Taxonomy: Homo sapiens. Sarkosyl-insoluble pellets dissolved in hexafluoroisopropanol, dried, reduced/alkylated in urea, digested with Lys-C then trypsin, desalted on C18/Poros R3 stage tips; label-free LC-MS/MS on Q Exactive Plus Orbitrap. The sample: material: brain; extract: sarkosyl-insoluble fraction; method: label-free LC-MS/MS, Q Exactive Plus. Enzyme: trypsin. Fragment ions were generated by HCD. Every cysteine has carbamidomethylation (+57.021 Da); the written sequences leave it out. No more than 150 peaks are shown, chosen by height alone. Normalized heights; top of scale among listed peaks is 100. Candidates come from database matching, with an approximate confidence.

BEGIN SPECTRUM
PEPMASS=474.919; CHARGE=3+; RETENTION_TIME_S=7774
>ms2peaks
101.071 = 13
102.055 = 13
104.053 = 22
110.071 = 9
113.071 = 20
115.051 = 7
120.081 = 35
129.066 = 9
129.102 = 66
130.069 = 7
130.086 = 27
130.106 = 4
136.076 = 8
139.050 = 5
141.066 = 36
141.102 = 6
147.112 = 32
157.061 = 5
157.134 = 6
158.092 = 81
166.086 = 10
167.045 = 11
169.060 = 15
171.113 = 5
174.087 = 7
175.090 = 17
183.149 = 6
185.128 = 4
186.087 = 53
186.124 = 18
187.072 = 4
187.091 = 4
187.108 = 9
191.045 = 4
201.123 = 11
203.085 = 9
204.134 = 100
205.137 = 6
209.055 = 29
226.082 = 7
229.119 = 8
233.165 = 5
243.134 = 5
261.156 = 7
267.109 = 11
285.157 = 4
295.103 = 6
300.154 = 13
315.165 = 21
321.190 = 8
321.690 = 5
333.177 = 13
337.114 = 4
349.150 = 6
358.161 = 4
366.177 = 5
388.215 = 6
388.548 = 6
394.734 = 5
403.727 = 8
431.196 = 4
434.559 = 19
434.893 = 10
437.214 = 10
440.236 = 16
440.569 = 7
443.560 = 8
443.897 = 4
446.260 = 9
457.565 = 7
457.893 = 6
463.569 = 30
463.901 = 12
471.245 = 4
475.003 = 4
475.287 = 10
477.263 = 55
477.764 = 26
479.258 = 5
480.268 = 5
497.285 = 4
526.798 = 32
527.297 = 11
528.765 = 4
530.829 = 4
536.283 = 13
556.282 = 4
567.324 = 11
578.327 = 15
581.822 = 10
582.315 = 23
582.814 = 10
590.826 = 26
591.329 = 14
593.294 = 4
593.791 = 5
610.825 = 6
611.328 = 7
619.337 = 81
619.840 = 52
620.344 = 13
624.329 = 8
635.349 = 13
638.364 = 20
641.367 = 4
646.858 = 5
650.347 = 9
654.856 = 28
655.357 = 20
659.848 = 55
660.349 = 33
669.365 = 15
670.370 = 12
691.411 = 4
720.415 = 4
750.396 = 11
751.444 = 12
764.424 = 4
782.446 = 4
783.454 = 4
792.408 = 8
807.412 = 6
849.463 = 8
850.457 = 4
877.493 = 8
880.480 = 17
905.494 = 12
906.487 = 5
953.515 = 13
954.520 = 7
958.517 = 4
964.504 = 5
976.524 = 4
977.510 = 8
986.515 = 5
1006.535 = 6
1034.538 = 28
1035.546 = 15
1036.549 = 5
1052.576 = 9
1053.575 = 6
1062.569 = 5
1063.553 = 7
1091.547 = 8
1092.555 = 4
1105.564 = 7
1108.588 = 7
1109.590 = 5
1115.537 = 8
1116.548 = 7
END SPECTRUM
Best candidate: NAGQVFRGFLEGK, 0.99
PTMs: none; Chemical formula: C64H99N19O18; Theoretical neutral mass: 1421.7415 Da; Explained intensity: 51%; Bonds covered: 11 of 12; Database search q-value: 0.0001; Neutral mass: 1421.735 Da; Order taken from the database: G8-F9
Assignments: 101.071 [Q immonium] | 102.055 [E immonium] | 120.081 [F immonium] | 129.066 [internal AG] | 129.102 [y1-H2O] | 130.086 [y1-NH3] | 130.106 [y1-H2O isotope] | 147.112 [y1] | 158.092 [a2] | 169.060 [b2-NH3] | 186.087 [b2] | 186.124 [y2-H2O] | 187.072 [internal EG] | 187.091 [b2 isotope] | 187.108 [y2-NH3] | 204.134 [y2] | 205.137 [y2 isotope] | 226.082 [b3-NH3] | 243.134 [internal LE] | 285.157 [internal GQV] | 300.154 [internal LEG] | 315.165 [y3-H2O] | 333.177 [y3] | 403.727 [y7++] | 446.260 [y4] | 477.263 [y8++] | 477.764 [y8++ isotope] | 526.798 [y9++] | 527.297 [y9++ isotope] | 581.822 [y10-H2O++] | 582.315 [y10-NH3++] | 582.814 [y10-NH3++ isotope] | 590.826 [y10++] | 591.329 [y10++ isotope] | 610.825 [y11-NH3++] | 611.328 [y11-NH3++ isotope] | 619.337 [y11++] | 619.840 [y11++ isotope] | 620.344 [y11++ 2nd isotope] | 650.347 [y6] | 654.856 [y12++] | 655.357 [y12++ isotope] | 953.515 [y8] | 954.520 [y8 isotope]
Probable co-eluting peptide: MALDIEIATYRK [z=3] - 203.085 [b2] | 431.196 [b4] | 567.324 [y4] | 638.364 [y5] | 751.444 [y6]